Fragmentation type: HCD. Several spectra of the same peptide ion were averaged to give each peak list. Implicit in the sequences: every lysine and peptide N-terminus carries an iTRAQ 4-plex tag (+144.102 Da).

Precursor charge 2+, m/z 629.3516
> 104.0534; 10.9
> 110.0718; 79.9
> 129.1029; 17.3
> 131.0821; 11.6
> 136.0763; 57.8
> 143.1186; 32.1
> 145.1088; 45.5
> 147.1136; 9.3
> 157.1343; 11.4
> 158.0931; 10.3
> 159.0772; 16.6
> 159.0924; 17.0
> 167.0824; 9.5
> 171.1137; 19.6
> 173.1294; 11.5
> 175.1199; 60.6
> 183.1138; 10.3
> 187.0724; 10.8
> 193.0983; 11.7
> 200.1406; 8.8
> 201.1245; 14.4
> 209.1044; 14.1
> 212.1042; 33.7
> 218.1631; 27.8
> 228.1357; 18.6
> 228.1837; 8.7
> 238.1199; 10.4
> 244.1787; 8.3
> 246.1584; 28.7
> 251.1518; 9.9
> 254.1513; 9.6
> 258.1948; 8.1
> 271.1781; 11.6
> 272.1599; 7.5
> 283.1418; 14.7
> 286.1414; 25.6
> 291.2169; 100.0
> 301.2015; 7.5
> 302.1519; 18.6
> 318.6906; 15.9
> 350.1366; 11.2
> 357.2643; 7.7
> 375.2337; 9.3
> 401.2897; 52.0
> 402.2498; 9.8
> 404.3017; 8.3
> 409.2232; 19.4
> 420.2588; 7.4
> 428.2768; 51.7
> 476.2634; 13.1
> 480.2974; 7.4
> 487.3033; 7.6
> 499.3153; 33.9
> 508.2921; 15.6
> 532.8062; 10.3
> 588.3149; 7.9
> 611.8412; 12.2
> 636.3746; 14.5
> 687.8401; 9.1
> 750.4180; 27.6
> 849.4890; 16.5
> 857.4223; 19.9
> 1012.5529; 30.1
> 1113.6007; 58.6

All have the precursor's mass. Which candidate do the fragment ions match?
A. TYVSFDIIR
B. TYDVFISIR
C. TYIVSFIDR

Answer: A

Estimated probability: 0.99
Peak labels:
  175.1199 y1
  401.2897 y3
  750.4180 y6
  849.4890 y7
  1012.5529 y8
  246.1584 b1
  409.2232 b2
  508.2921 b3
  857.4223 b6
  158.0931 y1-NH3
  271.1781 y2-NH3
  218.1631 a1
  480.2974 a3
  350.1366 SFD internal
  136.0763 Imm-Y
  145.1088 tag ion